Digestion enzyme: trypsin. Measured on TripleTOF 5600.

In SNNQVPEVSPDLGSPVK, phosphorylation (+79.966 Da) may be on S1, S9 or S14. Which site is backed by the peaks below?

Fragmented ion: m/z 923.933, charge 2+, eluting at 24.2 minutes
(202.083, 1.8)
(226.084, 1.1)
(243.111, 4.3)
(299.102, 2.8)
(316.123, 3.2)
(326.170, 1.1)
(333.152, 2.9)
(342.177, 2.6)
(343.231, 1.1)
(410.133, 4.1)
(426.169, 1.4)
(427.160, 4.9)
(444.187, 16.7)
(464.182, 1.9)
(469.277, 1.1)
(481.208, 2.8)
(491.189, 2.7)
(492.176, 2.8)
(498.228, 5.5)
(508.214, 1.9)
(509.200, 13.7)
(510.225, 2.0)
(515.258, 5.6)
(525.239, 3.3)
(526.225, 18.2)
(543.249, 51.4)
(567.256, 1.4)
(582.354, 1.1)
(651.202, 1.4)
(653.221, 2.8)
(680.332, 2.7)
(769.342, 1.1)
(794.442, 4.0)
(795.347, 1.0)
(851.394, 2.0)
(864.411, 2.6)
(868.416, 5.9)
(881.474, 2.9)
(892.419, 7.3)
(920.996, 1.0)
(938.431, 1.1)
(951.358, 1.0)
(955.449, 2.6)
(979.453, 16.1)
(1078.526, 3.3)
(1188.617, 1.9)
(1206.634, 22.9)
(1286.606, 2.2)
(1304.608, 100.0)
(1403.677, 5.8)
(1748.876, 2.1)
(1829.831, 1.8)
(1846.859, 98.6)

S14 bears the modification, and the peptide is SNNQVPEVSPDLGS[+79.9663]PVK. S14 accounts for y6 at 680.332, y8 at 892.419 and b9 at 955.449, which S9 cannot do. The modification must be on S14, not on S1, to fit b4 at 444.187, b5 at 543.249 and y12 at 1304.608.

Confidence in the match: 0.99
Peak assignments: y12 1304.608 | parent 1846.859 | b5 543.249 | y12-H3PO4 1206.634 | b5-NH3 526.225 | b4 444.187 | y9 979.453 | y8 892.419 | b8 868.416 | y13 1403.677 | a5 515.258 | b4-NH3 427.160 | y8-H3PO4 794.442 | y10 1078.526 | b5-H2O 525.239 | b3 316.123 | y9-H3PO4 881.474 | b3-NH3 299.102 | y6 680.332 | b9 955.449 | NQV internal 342.177 | y12-H2O 1286.606 | b8-NH3 851.394 | y4 510.225 | b2 202.083 | b4-H2O 426.169 | y5 567.256 | y6-H3PO4 582.354 | y5-H3PO4 469.277 | y3 343.231 | VPE internal 326.170 | b7 769.342 | b9-NH3 938.431